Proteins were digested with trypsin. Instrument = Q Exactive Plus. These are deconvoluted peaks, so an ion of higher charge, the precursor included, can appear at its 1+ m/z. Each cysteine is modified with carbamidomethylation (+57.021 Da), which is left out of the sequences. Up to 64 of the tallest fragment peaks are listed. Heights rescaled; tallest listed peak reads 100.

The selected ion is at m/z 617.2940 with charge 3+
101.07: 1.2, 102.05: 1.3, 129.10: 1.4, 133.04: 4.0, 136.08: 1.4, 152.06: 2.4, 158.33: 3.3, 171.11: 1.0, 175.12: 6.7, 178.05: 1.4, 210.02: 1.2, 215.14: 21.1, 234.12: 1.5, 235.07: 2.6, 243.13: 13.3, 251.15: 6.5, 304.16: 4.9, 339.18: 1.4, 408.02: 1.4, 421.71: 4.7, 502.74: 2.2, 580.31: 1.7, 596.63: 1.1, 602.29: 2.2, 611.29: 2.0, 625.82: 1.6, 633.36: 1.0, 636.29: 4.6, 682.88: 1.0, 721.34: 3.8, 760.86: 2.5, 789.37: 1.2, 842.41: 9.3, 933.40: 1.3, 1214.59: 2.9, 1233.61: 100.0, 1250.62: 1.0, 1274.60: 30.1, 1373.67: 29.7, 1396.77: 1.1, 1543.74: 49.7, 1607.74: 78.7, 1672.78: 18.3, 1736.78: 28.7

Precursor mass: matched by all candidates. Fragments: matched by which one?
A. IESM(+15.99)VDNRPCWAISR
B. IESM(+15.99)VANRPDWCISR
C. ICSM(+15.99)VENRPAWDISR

Option B. Counting the matched b and y ions gives 7 for A, 9 for B and 2 for C.

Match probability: 0.99
Fragment assignments: imm(E) = 102.05, imm(C(cam)) = 133.04, int. VA = 171.11, y(1) = 175.12, a(2) = 215.14, int. SM(+15.99) = 235.07, b(2) = 243.13, y(9)²⁺ = 602.29, precursor-H2O³⁺ = 611.29, y(5) = 721.34, y(12)²⁺ = 760.86, y(10) = 1274.60, y(11) = 1373.67, y(13)-CH4SO = 1543.74, y(13) = 1607.74, y(14)-CH4SO = 1672.78, y(14) = 1736.78